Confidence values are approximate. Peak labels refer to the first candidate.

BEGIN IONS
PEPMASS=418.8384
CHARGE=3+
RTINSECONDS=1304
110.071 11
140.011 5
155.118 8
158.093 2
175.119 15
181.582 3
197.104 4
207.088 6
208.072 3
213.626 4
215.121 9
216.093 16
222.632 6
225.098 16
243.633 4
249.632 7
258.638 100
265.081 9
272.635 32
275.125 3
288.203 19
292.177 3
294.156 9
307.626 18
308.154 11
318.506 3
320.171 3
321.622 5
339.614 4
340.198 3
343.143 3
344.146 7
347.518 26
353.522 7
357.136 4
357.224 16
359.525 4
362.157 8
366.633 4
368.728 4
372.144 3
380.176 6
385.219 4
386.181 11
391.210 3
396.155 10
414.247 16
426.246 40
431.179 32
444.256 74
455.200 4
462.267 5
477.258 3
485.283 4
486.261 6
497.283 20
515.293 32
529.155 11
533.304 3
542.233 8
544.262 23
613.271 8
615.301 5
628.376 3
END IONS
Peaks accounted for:
  175.119 y1
  288.203 y2
  455.200 y3
  542.233 y4
  613.271 y5
  225.098 b2
  362.157 b3
  181.582 b3^2
  529.155 b4
  265.081 b4^2
  321.622 b5^2
  158.093 y1-17
  357.224 y3-98
  444.256 y4-98
  222.632 y4-98^2
  515.293 y5-98
  628.376 y6-98
  207.088 b2-18
  344.146 b3-18
  431.179 b4-98
  216.093 b4-98^2
  544.262 b5-98
  272.635 b5-98^2
  615.301 b6-98
  308.154 b6-98^2
  197.104 a2
  386.181 precursor-98^3
  275.125 int HH
  110.071 imm. H
Best match: SHHS[Phospho]LASS[Phospho]LR
Confidence: near certain, 99%
Modifications: phosphorylation on S4 and phosphorylation on S8
Chemical formula: C45H77N17O21P2
Theoretical neutral mass: 1253.4955 Da
Precursor error: -1.7 ppm
Share of listed intensity explained: 53%
Backbone bonds with an ion: 8 of 9
Protein: Segment polarity protein dishevelled homolog DVL-3 (DVL3, Q92997)
Protein positions: 636-645
Neutral mass: 1253.493 Da

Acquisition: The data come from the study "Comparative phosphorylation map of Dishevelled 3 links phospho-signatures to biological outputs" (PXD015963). The sample analysed here came from Homo sapiens. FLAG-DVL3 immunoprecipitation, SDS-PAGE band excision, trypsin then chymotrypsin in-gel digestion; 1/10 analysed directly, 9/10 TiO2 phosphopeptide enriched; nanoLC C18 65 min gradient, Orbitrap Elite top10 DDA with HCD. The sample: strain: HEK293T; material: cells, anti-FLAG immunoprecipitate (DVL3 gel band); genotype: FLAG-DVL3 overexpression; treatment: NEK2 co-expression; extract: unenriched digest. Digested with trypsin. Acquisition: HCD on LTQ Orbitrap Elite.